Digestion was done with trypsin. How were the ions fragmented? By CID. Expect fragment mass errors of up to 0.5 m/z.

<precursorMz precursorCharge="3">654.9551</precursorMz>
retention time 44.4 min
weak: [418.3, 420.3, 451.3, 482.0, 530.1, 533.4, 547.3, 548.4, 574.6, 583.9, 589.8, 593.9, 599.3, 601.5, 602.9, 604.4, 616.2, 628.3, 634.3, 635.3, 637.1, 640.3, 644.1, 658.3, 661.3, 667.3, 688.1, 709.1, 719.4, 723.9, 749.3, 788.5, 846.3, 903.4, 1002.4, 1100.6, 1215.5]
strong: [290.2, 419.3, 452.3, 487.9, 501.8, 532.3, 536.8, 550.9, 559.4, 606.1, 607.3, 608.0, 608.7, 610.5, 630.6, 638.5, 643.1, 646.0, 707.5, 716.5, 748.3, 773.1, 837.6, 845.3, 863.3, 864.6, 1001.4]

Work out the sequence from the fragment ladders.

The precursor m/z of 654.9551 at charge 3+ translates to a neutral mass of 1961.843 Da.

y series, C-terminal end first, starting from the mass of water plus a proton (19.018):
y2 290.2: +271.2 = a gap consistent with D + R
y3 419.3: +129.1 = E
y4 532.3: +113.0 = L/I
y5 661.3: +129.0 = E
y6 748.3: +87.0 = S
y7 863.3: +115.0 = D
Spacing between the final y ion and MH+: 1099.6 = a stretch of undetermined residues

From the N-terminus, the b series, with one proton (1.007) as its origin:
b1 418.3: +417.3 = L/I with the terminal +304.21
b2 547.3: +129.0 = E
b3 604.4: +57.1 = G
b4 719.4: +115.0 = D
b? 1001.4: +282.0 = a stretch of undetermined residues
b? 1100.6: +99.2 = V
b? 1215.5: +114.9 = D

These singly charged ions give only part of the sequence: [TMTpro]-LEGD<gap 282.0>VDSELE<gap 271.2>. Any L could be I.

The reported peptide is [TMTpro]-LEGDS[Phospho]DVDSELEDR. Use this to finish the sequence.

282.0 Da is S[Phospho]D, whose residues add up to 282.025.
271.2 Da is DR, whose residues add up to 271.128.
Its calculated mass is 1961.843 Da, and the precursor gives 1961.843.

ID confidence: 0.99
Interpreted peaks: 290.2 y2, 418.3 b1, 419.3 y3, 420.3 y3 M+1, 482.0 y8²⁺, 501.8 b7-H3PO4²⁺, 530.1 y9-H2O²⁺, 532.3 y4, 533.4 y4 M+1, 547.3 b2, 550.9 b7²⁺, 559.4 b8-H3PO4²⁺, 599.3 b8-H2O²⁺, 602.9 b9-H3PO4²⁺, 604.4 b3, 608.7 b8²⁺, 661.3 y5, 667.3 b10-H3PO4²⁺, 707.5 b10-H2O²⁺, 709.1 y12²⁺, 716.5 b10²⁺, 719.4 b4, 723.9 b11-H3PO4²⁺, 748.3 y6, 749.3 y6 M+1, 773.1 b11²⁺ or y13²⁺, 788.5 b12-H3PO4²⁺, 837.6 b12²⁺, 845.3 y7-H2O, 846.3 y7-H2O M+1, 863.3 y7, 903.4 b6-H3PO4, 1001.4 b6, 1002.4 b6 M+1, 1100.6 b7, 1215.5 b8